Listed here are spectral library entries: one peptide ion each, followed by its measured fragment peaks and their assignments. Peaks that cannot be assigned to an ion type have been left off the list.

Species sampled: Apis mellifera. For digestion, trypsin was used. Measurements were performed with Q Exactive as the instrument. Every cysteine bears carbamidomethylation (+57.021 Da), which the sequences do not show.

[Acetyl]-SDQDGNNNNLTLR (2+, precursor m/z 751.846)
158.092 8 (y1-NH3)
175.119 100 (y1)
227.066 43 (b2-H2O)
288.201 33 (y2)
359.120 10 (int. DQD)
389.249 71 (y3)
470.148 8 (b4-H2O)
502.332 14 (y4)
616.382 25 (y5)
730.412 42 (y6)
844.457 47 (y7)
958.490 23 (y8)
998.492 20 (y9-NH3)
1015.520 87 (y9)
1113.519 19 (y10-NH3)
Certainty: almost certain